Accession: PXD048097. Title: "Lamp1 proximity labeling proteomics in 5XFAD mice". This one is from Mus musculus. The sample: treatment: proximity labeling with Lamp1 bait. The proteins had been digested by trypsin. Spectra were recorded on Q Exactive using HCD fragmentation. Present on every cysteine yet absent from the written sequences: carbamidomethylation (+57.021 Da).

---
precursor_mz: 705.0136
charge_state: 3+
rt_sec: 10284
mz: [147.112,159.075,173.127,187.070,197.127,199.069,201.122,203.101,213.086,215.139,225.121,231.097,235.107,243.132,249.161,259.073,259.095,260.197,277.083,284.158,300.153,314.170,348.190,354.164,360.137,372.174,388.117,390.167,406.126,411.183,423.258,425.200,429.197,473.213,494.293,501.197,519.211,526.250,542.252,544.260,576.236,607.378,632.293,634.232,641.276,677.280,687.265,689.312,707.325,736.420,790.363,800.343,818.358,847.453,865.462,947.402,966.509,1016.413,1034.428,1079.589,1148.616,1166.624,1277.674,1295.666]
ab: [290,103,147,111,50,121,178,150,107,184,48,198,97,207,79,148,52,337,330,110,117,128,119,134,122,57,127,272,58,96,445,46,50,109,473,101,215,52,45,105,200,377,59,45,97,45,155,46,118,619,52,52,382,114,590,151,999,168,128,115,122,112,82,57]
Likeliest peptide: ADLEM(ox)Q(deam)IESLTEELAYLK
Match probability: 98%
Also possible: none
Share of listed intensity explained: 89%
Backbone bonds with an ion: 15 of 17
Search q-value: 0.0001
Protein: Keratin, type I cytoskeletal 10 (KRT10, P13645)
Neutral mass: 2112.019 Da
Order taken from the database: A1-D2, Q6-I7
Annotation: y_1 = 147.112 | a_2 = 159.075 | internal-SL-28 = 173.127 | b_2 = 187.070 | internal-LT-18 = 197.127 | internal-SL = 201.122 | internal-TE-28 = 203.101 | internal-TE-18 = 213.086 | internal-LT = 215.139 | internal-LE-18 = 225.121 | internal-TE = 231.097 | internal-AY = 235.107 | internal-LE = 243.132 | internal-EM(ox)-18 = 259.073 | y_2 = 260.197 | internal-EM(ox) = 277.083 | b_3 = 300.153 | internal-ELA = 314.170 | internal-LAY = 348.190 | internal-Q(deam)IE-18 = 354.164 | internal-TEE = 360.137 | internal-Q(deam)IE = 372.174 | internal-EM(ox)Q(deam)-18 = 388.117 | internal-LEM(ox) = 390.167 | internal-EM(ox)Q(deam) = 406.126 | b_4-18 = 411.183 | y_3 = 423.258 | b_4 = 429.197 | y_4 = 494.293 | internal-LEM(ox)Q(deam) = 519.211 | b_5 = 576.236 | y_5 = 607.378 | b_6-64 = 641.276 | b_6-18 = 687.265 | y_6 = 736.420 | a_7 = 790.363 | b_7-18 = 800.343 | b_7 = 818.358 | y_7-18 = 847.453 | y_7 = 865.462 | b_8 = 947.402 | y_8 = 966.509 | b_9-18 = 1016.413 | b_9 = 1034.428 | y_9 = 1079.589 | y_10-18 = 1148.616 | y_10 = 1166.624 | y_11 = 1295.666